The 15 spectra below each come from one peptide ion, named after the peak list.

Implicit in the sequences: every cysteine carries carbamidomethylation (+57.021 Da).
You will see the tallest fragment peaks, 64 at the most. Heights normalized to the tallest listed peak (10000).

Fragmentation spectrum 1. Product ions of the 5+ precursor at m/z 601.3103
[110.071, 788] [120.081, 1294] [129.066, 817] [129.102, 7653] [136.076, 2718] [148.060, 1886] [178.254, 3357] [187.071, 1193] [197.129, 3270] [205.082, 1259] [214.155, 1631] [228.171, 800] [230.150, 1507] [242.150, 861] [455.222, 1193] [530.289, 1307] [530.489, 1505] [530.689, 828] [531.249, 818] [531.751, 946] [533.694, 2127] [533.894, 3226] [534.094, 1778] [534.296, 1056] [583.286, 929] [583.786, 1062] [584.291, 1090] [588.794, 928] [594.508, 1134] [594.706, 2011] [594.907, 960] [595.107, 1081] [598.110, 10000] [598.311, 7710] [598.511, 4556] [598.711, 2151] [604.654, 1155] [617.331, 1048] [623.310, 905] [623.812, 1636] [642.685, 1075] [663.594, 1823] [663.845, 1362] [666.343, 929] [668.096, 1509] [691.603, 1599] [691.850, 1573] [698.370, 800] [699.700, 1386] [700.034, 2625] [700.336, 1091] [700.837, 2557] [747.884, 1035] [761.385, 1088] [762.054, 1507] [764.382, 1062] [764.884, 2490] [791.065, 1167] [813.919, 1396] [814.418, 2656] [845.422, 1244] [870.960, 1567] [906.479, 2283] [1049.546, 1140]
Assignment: QITKYSGEGDLAIVKFSPNEQNKHIGE - 90%
Calculated monoisotopic mass: 3001.5145 Da
Interpreted peaks:
y1	148.06
y2	205.08
y4	455.22
y10(2+)	583.29
y12(2+)	700.34
y13(2+)	764.38
y14(2+)	813.92
y21(3+)	761.39
b2	242.15
y2-H2O	187.07
b5-NH3	617.33
b10-H2O(2+)	531.25
b12-H2O(2+)	623.31
a2	214.16
immonium H	110.07
immonium F	120.08
immonium Y	136.08
b10-H2O(2+) iso1	531.75
y10(2+) iso1	583.79
y10(2+) iso2	584.29
y14(2+) iso1	814.42

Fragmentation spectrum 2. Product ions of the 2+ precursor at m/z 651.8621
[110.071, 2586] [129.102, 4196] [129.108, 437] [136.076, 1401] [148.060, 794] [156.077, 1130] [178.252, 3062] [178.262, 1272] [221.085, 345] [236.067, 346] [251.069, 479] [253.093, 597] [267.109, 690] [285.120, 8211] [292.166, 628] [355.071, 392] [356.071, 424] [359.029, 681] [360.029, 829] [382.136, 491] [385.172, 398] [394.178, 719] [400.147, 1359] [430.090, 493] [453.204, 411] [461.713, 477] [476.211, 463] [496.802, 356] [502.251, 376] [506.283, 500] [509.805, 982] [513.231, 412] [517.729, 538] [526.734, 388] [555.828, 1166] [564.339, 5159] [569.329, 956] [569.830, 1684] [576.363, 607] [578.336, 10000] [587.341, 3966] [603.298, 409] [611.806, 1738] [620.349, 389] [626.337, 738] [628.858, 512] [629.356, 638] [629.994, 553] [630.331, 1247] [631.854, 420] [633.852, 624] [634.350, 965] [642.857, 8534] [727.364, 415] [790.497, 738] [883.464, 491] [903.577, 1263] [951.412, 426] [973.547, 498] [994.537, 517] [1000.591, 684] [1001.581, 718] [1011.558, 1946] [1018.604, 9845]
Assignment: YKKRLTLDHE - 99%
Calculated monoisotopic mass: 1301.7092 Da
Interpreted peaks:
y1	148.06
y2	285.12
y3	400.15
y4	513.23
y6	727.36
y7	883.46
y8	1011.56
y8(2+)	506.28
b2	292.17
b4	576.36
b6	790.50
b7	903.58
b8	1018.60
b8(2+)	509.81
b9(2+)	578.34
y2-H2O	267.11
y3-H2O	382.14
y8-NH3	994.54
b8-H2O	1000.59
b8-NH3	1001.58
b9-H2O(2+)	569.33
parent-H2O(2+)	642.86
internal DH	253.09
immonium H	110.07
immonium Y	136.08

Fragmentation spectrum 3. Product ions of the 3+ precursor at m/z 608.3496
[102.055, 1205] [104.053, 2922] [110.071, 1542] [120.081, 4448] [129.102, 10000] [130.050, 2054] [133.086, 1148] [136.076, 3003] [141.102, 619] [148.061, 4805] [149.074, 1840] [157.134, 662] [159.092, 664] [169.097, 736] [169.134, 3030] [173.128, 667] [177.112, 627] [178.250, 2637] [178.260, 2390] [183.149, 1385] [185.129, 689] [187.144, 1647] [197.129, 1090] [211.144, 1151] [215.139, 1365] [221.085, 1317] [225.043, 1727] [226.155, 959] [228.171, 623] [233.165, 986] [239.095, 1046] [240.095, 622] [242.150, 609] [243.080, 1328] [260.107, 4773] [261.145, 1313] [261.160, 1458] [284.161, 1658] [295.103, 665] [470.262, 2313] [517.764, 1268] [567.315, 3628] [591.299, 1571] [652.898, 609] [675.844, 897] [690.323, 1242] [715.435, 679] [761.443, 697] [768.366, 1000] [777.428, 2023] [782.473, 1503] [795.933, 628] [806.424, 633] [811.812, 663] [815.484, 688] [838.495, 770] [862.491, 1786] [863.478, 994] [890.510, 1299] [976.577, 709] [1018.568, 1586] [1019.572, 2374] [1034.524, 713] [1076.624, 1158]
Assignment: MQIFVKTLTGKTITLE - 90%
Calculated monoisotopic mass: 1822.0274 Da
Interpreted peaks:
y1	148.06
y2	261.15
y7	761.44
y8	862.49
y10	1076.62
y14(2+)	782.47
b2	260.11
b15(2+)	838.50
y1-H2O	130.05
b2-NH3	243.08
immonium E	102.06
immonium M	104.05
immonium F	120.08

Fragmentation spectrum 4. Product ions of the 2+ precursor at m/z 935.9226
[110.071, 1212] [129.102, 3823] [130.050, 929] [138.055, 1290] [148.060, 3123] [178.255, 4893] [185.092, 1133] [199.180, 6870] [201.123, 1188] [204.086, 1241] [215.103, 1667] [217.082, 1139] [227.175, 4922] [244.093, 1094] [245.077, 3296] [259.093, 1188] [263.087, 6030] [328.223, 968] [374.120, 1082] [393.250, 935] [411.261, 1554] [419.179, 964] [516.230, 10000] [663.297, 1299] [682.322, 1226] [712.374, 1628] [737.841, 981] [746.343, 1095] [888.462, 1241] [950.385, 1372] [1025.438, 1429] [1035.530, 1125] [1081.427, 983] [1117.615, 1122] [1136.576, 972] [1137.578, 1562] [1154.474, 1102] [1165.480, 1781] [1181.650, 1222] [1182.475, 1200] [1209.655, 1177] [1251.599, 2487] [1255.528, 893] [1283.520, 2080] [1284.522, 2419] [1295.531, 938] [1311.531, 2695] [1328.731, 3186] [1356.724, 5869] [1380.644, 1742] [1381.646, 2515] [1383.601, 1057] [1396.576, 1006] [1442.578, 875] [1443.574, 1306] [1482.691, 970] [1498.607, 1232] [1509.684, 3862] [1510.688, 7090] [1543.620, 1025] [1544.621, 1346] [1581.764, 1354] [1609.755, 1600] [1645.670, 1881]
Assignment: LLTTMGDRFTDEEVDE - 99%
Calculated monoisotopic mass: 1869.8302 Da
Interpreted peaks:
y1	148.06
y2	263.09
y11	1311.53
y12	1442.58
y13	1543.62
b2	227.18
b3	328.22
b8	888.46
b9	1035.53
b10	1136.58
b11	1251.60
b12	1380.64
b13	1509.68
y1-H2O	130.05
y2-H2O	245.08
b4-H2O	411.26
b13-H2O(2+)	746.34
a2	199.18
internal DEE	374.12
b12 iso1	1381.65
y12 iso1	1443.57
y13 iso1	1544.62

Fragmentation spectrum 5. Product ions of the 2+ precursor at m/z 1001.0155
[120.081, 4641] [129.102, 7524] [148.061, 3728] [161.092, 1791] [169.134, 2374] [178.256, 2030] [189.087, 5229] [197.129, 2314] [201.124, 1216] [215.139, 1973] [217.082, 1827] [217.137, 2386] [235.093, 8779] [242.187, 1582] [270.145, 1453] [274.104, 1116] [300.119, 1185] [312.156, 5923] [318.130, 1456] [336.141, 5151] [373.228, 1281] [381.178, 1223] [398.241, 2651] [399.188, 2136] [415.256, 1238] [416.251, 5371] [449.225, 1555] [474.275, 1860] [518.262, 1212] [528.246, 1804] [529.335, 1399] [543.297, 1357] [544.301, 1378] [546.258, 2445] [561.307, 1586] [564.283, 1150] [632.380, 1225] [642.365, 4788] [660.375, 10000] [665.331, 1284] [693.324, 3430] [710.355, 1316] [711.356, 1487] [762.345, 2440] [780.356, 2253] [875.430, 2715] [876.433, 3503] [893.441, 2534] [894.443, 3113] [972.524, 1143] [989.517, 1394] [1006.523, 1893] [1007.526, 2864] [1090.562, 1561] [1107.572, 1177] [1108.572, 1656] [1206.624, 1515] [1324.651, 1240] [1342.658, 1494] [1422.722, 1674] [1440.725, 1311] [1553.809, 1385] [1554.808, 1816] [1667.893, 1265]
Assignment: MLKTSVPVDSFFSLLTSE - 90%
Calculated monoisotopic mass: 2000.0176 Da
Interpreted peaks:
y1	148.06
y2	235.09
y3	336.14
y4	449.23
y13	1440.73
b3	373.23
b4	474.28
b5	561.31
b6	660.38
y2-H2O	217.08
y3-H2O	318.13
y5-H2O	544.30
b5-H2O	543.30
b6-H2O	642.37
b13-H2O(2+)	711.36
a2	217.14
a6	632.38
internal PVD	312.16
internal PVDS	399.19
internal SLLT	415.26
internal KTSV	416.25
internal PVDSF	546.26
internal PVDSFF	693.32
immonium F	120.08

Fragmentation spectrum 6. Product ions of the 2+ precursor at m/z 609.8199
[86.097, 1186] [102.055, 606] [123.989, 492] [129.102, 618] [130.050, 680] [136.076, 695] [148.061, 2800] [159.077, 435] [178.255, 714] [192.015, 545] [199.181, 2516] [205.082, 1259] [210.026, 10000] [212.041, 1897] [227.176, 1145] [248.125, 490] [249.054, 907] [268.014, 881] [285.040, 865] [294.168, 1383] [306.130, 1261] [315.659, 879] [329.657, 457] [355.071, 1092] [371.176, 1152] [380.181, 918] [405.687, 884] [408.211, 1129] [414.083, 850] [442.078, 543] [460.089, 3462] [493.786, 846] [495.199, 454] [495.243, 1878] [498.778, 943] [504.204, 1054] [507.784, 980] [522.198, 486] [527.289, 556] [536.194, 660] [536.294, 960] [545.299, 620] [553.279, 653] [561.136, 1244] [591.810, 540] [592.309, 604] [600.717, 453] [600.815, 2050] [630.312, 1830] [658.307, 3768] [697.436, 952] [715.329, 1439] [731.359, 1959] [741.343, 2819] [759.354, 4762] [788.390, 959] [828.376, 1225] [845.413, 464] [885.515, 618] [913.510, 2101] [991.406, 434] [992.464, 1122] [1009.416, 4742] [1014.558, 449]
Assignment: LLARKDSETGE - 99%
Calculated monoisotopic mass: 1217.6252 Da
Interpreted peaks:
y1	148.06
y2	205.08
y3	306.13
y9	992.46
y10(2+)	553.28
b2	227.18
b6	697.44
b8	913.51
b9	1014.56
b9(2+)	507.78
b10(2+)	536.29
y1-H2O	130.05
b9-H2O(2+)	498.78
b10-H2O(2+)	527.29
a2	199.18
a8	885.52
parent-H2O(2+)	600.82
immonium L/I	86.10
immonium E	102.06

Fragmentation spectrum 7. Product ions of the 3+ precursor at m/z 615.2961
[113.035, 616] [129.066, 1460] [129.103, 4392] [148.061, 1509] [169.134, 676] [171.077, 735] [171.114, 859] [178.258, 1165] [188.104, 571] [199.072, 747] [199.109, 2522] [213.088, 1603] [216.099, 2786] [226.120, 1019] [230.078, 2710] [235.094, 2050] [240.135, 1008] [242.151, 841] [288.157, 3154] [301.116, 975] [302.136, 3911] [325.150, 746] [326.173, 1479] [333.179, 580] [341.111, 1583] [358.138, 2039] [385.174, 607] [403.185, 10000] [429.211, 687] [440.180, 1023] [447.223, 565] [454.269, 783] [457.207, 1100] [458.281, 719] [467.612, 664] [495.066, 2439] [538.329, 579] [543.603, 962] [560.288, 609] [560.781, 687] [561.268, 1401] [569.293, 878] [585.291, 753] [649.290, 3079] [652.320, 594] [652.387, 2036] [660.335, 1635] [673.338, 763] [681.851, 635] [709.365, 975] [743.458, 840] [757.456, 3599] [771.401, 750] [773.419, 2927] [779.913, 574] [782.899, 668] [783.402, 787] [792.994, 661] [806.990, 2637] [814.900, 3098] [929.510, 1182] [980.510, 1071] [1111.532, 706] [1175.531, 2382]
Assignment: TNPDIKPSNVEPM[Oxidation]EKE - 90%
Calculated monoisotopic mass: 1842.8669 Da
Interpreted peaks:
y1	148.06
y5	649.29
y5(2+)	325.15
y10	1175.53
y11(2+)	652.32
y14(2+)	814.90
y14(3+)	543.60
b2	216.10
y5-CH4SO	585.29
y10-CH4SO	1111.53
y14-CH4SO(2+)	782.90
b2-NH3	199.07
a2	188.10
y14-CH4SO(2+) iso1	783.40

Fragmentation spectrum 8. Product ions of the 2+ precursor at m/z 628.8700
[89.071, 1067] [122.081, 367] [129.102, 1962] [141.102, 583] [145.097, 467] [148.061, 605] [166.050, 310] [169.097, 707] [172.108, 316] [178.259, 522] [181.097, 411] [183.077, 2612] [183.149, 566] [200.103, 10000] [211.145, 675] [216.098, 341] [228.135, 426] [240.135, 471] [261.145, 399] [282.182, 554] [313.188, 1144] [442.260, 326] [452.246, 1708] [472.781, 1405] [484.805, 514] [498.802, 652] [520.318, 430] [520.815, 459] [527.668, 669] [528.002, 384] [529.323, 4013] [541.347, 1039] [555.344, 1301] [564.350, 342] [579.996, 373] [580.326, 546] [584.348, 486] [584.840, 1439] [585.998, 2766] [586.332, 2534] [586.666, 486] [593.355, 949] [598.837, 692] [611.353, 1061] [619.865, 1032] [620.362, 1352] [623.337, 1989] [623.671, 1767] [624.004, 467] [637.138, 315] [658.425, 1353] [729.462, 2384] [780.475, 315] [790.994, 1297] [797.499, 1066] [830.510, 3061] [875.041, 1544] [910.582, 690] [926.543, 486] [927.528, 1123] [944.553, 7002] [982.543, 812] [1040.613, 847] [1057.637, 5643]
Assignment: AQINTAKRLLE - 99%
Calculated monoisotopic mass: 1255.7248 Da
Interpreted peaks:
y1	148.06
y2	261.15
y5	658.43
y6	729.46
y7	830.51
y8	944.55
y8(2+)	472.78
y9	1057.64
y9(2+)	529.32
y10(2+)	593.36
b2	200.10
b3	313.19
b8(2+)	442.26
b9(2+)	498.80
b10(2+)	555.34
y8-H2O	926.54
y8-NH3	927.53
y9-NH3	1040.61
y9-H2O(2+)	520.32
y9-NH3(2+)	520.82
y10-H2O(2+)	584.35
y10-NH3(2+)	584.84
b2-NH3	183.08
a2	172.11
parent-H2O(2+)	619.87
parent-NH3(2+)	620.36
internal NT	216.10
internal IN	228.14

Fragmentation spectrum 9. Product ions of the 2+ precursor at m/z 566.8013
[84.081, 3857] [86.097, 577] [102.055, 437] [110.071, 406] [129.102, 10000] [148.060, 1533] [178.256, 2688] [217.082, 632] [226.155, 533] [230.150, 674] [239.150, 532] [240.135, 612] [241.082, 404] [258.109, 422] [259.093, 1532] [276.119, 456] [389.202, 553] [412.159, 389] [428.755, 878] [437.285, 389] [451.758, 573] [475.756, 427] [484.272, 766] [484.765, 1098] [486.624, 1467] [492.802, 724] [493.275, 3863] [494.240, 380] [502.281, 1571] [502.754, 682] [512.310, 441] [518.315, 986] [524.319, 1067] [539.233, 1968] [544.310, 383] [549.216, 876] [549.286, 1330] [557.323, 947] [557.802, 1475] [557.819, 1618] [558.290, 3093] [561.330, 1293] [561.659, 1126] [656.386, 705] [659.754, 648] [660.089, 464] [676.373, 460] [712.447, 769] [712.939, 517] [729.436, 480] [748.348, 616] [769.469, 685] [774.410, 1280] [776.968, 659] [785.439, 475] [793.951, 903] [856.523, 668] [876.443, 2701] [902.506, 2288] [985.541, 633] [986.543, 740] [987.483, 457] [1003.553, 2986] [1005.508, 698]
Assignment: KQKRDLSEE - 99%
Calculated monoisotopic mass: 1131.5884 Da
Interpreted peaks:
y1	148.06
y6	748.35
y7	876.44
y8(2+)	502.75
b5	656.39
b6	769.47
b7(2+)	428.76
b8	985.54
b8(2+)	493.28
y2-H2O	259.09
y8-NH3	987.48
y8-NH3(2+)	494.24
b2-H2O	239.15
b2-NH3	240.14
b8-H2O(2+)	484.27
b8-NH3(2+)	484.77
parent-H2O(2+)	557.80
parent-NH3(2+)	558.29
immonium K-NH3	84.08
immonium L/I	86.10
immonium E	102.06
b8 iso1	986.54

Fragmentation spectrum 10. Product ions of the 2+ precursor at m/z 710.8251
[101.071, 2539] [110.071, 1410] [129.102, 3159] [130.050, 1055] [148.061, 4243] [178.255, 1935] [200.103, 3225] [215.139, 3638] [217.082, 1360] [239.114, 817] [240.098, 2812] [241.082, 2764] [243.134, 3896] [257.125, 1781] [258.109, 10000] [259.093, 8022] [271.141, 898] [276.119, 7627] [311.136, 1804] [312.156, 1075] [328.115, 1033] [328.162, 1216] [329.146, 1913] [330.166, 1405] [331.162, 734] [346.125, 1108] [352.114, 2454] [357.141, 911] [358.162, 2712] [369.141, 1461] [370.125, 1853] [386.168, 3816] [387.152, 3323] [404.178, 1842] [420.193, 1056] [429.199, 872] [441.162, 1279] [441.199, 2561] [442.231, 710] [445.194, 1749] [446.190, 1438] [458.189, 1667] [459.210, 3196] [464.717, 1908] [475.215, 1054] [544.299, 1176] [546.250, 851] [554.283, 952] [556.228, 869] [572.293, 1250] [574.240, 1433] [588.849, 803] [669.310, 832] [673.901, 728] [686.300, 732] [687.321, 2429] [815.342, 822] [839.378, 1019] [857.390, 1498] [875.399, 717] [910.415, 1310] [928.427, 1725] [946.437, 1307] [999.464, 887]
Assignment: LEDTLDSTAAQQE - 99%
Calculated monoisotopic mass: 1419.6365 Da
Interpreted peaks:
y1	148.06
y2	276.12
y3	404.18
y4	475.22
y5	546.25
b2	243.13
b3	358.16
b4	459.21
b5	572.29
b6	687.32
b8	875.40
b9	946.44
y1-H2O	130.05
y2-H2O	258.11
y2-NH3	259.09
y3-H2O	386.17
y3-NH3	387.15
y4-NH3	458.19
b4-H2O	441.20
b5-H2O	554.28
b6-H2O	669.31
b8-H2O	857.39
b9-H2O	928.43
b10-H2O	999.46
a2	215.14
a3	330.17
a5	544.30
internal AQ	200.10
internal DT	217.08
internal QQ	257.13
internal AAQ	271.14
internal EDT-H2O	328.12
internal AQQ	328.16
internal STAA	331.16
internal EDT	346.13
internal DTLD	445.19
immonium Q	101.07

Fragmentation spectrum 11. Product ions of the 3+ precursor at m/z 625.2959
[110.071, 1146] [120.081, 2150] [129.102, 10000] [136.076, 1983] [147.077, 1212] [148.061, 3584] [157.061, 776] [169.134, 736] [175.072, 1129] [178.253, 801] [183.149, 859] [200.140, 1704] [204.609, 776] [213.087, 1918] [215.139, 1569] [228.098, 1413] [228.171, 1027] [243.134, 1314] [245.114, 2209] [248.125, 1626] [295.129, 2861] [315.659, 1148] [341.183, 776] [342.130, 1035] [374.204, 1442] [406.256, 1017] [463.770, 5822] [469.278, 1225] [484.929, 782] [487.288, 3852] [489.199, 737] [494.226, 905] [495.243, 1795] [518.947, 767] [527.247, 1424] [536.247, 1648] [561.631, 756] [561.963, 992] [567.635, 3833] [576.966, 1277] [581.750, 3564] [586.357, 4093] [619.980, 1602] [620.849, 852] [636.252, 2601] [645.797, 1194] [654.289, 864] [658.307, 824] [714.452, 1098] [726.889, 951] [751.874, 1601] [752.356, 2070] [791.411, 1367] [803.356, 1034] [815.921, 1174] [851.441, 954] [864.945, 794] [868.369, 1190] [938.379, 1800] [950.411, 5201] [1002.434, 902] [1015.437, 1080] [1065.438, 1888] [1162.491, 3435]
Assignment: LEQPVGM[Oxidation]TTVEHPGHPE - 90%
Calculated monoisotopic mass: 1872.8676 Da
Interpreted peaks:
y1	148.06
y2	245.11
y5	536.25
y12(2+)	654.29
y14(2+)	752.36
b2	243.13
a2	215.14
immonium H	110.07

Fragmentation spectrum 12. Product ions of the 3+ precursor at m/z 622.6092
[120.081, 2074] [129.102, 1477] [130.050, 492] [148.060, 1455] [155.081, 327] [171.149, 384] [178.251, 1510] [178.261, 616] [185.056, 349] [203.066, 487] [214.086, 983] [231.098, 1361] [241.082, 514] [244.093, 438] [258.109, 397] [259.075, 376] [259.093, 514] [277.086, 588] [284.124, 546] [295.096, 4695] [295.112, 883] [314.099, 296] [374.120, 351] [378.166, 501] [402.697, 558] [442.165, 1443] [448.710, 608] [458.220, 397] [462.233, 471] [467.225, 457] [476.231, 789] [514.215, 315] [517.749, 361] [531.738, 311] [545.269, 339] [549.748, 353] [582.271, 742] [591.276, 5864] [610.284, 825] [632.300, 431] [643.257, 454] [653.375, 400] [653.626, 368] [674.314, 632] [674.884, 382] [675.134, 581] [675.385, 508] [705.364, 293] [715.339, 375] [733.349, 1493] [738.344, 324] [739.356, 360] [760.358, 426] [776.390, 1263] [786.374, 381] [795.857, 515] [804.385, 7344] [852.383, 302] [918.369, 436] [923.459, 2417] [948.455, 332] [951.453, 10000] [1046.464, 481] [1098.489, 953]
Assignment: PGETEEPRPPEQQDQE - 90%
Calculated monoisotopic mass: 1864.8075 Da
Interpreted peaks:
y1	148.06
b2	155.08
b3	284.12
b5	514.22
b6	643.26
b8(2+)	448.71
b11(2+)	610.28
b12(2+)	674.31
b13(2+)	738.34
b14(2+)	795.86
y1-H2O	130.05
y2-H2O	258.11
y2-NH3	259.09
y3-NH3	374.12

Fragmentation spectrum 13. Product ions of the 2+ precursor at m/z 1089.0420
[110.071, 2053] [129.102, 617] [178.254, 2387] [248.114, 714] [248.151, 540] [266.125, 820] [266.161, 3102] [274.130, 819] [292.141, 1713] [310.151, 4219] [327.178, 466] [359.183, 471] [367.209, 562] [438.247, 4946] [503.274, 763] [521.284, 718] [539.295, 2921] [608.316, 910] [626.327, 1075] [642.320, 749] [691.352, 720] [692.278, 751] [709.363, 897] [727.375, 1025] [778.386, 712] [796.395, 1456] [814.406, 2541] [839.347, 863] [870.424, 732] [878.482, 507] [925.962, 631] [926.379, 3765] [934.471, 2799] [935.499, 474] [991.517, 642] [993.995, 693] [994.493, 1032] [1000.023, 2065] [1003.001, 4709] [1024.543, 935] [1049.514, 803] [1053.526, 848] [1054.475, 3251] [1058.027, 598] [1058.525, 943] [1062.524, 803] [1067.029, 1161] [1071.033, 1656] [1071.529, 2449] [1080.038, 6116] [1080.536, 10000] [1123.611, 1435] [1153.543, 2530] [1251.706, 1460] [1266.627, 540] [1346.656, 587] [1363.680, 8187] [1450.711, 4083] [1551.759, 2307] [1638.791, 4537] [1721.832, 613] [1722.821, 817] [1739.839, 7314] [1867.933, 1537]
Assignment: ATHKTSTSPIVKSFNRNEC - 99%
Calculated monoisotopic mass: 2176.0695 Da
Interpreted peaks:
y5	692.28
y6	839.35
y7	926.38
y8	1054.48
y9	1153.54
y10	1266.63
y11	1363.68
y12	1450.71
y13	1551.76
y14	1638.79
y15	1739.84
y15(2+)	870.42
y16	1867.93
y16(2+)	934.47
y17(2+)	1003.00
y18(2+)	1053.53
b3	310.15
b4	438.25
b5	539.30
b6	626.33
b7	727.38
b8	814.41
b10	1024.54
b11	1123.61
b12	1251.71
b16(2+)	878.48
b17(2+)	935.50
b18(2+)	1000.02
y11-NH3	1346.66
y15-H2O	1721.83
y15-NH3	1722.82
y16-NH3(2+)	925.96
y17-H2O(2+)	994.00
y17-NH3(2+)	994.49
b3-H2O	292.14
b5-H2O	521.28
b6-H2O	608.32
b7-H2O	709.36
b8-H2O	796.40
b18-NH3(2+)	991.52
parent-H2O(2+)	1080.04
parent-NH3(2+)	1080.54
internal HK	266.16
internal THK	367.21
immonium H	110.07

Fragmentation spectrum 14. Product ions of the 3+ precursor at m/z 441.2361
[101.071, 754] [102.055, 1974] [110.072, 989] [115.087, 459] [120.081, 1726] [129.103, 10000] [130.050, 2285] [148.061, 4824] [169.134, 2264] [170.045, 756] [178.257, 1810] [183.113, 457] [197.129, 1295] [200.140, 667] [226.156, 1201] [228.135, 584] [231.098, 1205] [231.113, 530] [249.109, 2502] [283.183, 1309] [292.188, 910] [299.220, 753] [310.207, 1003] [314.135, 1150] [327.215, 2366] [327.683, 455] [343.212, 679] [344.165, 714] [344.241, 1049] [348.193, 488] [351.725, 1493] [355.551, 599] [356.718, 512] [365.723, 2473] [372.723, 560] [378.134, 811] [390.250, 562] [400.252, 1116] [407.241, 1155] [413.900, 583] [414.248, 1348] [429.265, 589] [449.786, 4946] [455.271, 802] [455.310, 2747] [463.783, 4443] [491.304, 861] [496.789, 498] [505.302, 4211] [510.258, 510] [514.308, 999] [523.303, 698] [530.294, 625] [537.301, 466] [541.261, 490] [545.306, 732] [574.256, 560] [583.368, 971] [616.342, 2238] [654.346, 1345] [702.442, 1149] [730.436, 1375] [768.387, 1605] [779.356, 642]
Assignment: RVAKQFPVM[Oxidation]TE - 99%
Calculated monoisotopic mass: 1320.6860 Da
Interpreted peaks:
y1	148.06
y2	249.11
b3	327.22
b4	455.31
b5	583.37
b5(2+)	292.19
b6	730.44
b6(2+)	365.72
b7(2+)	414.25
b8(2+)	463.78
b9(2+)	537.30
y1-H2O	130.05
y2-H2O	231.10
y3-H2O	378.13
y5-H2O	574.26
b5-H2O(2+)	283.18
b6-H2O(2+)	356.72
b8-NH3(2+)	455.27
a3	299.22
a6	702.44
internal PVM[Oxidation]	344.17
immonium Q	101.07
immonium E	102.06
immonium F	120.08

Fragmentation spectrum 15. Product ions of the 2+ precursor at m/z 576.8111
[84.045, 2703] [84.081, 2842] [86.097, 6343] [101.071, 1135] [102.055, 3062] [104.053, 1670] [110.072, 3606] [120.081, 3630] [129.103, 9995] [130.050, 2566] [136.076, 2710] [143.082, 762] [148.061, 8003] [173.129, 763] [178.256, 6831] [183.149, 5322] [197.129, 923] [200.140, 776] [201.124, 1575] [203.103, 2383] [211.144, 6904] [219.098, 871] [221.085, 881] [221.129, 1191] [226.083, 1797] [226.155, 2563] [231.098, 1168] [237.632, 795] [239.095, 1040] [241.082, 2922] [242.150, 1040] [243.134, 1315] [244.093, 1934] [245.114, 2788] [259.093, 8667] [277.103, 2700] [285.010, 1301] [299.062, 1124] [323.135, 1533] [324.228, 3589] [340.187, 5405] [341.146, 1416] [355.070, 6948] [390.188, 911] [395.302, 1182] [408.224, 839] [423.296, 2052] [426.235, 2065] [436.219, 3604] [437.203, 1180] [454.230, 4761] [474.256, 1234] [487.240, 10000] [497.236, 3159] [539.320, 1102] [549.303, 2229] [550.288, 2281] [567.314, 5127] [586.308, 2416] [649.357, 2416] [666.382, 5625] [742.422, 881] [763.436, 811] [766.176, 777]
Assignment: ENPLLVPLEE - 99%
Calculated monoisotopic mass: 1151.6074 Da
Interpreted peaks:
y1	148.06
y2	277.10
y3	390.19
y4	487.24
y5	586.31
b2	244.09
b3	341.15
b4	454.23
b5	567.31
b6	666.38
b7	763.44
y1-H2O	130.05
y2-H2O	259.09
b2-H2O	226.08
b3-H2O	323.14
b4-H2O	436.22
b4-NH3	437.20
b5-H2O	549.30
b5-NH3	550.29
b6-NH3	649.36
a1	102.06
a4	426.24
a5	539.32
internal PL-CO	183.15
internal VP	197.13
internal PL	211.14
internal LE	243.13
internal PLL	324.23
internal PLE	340.19
internal PLLV	423.30
immonium E-H2O	84.05
immonium L/I	86.10

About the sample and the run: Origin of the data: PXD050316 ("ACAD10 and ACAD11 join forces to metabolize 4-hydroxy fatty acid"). Sampled organism(s): Homo sapiens. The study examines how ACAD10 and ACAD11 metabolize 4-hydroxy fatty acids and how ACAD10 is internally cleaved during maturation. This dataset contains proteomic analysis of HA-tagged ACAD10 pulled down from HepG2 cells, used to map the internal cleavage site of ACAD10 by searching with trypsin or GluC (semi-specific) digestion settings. Proteolysis: Glu-C. Instrument: Orbitrap Fusion Lumos, HCD.